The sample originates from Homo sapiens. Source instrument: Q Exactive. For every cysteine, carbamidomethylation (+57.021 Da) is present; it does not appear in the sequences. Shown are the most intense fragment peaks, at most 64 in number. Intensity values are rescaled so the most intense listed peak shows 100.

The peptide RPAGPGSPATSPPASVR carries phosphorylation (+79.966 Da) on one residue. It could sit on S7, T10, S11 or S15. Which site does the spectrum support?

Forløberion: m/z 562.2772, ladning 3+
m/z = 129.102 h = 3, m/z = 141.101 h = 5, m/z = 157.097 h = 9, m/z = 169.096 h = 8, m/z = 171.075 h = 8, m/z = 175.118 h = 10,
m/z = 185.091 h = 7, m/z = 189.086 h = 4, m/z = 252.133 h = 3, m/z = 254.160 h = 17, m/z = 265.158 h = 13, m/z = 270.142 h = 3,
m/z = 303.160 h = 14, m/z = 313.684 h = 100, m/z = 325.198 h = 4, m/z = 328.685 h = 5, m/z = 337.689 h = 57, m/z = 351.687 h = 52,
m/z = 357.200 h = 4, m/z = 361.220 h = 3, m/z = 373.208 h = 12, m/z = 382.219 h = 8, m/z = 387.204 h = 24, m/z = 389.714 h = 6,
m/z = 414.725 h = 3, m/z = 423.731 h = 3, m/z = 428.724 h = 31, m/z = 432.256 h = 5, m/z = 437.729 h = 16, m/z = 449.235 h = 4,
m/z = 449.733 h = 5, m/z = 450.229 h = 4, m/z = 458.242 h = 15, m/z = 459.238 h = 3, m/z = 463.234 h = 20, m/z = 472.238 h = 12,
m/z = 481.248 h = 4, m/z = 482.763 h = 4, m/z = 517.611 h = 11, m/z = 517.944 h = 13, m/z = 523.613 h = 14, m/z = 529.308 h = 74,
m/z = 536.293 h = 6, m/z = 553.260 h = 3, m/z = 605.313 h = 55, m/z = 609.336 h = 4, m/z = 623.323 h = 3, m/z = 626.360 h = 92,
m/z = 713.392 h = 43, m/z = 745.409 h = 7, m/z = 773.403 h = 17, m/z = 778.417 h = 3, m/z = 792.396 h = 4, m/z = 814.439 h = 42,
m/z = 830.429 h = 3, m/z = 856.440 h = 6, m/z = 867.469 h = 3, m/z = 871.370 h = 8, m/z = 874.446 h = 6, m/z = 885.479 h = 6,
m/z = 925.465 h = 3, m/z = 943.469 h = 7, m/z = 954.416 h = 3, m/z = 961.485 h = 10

Assigned site S7: RPAGPGS[Phospho]PATSPPASVR. S7, not T10, is consistent with y8 at 814.439 and y9 at 885.479. Judged by y7 at 713.392, y8 at 814.439 and y9 at 885.479, the fit is to S7 and not to S11. y6 2+ at 313.684, y5 at 529.308 and y6 at 626.360 can be matched with the modification on S7, but not with it on S15.

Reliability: very strong
Peak identities:
- internal PA-CO, 141.101
- internal SP-CO, 157.097
- internal PA, 169.096
- internal TS-H2O, 171.075
- y1, 175.118
- internal SP, 185.091
- internal TS, 189.086
- internal PAT-H2O, 252.133
- b2, 254.160
- y5 2+, 265.158
- internal PAT, 270.142
- b7-H3PO4 2+, 303.160
- y6 2+, 313.684
- b3, 325.198
- b8-H3PO4 2+, 351.687
- y7 2+, 357.200
- y3, 361.220
- b4, 382.219
- b9-H3PO4 2+, 387.204
- y4, 432.256
- b10-H3PO4 2+, 437.729
- b11-H3PO4 2+, 481.248
- y10-H2O 2+, 482.763
- y5, 529.308
- b6, 536.293
- b7-H3PO4, 605.313
- y6-NH3, 609.336
- y6, 626.360
- y7, 713.392
- b9-H3PO4, 773.403
- y8, 814.439
- y9-H2O, 867.469
- b10-H3PO4, 874.446
- y9, 885.479
- b10-H2O, 954.416
- b11-H3PO4, 961.485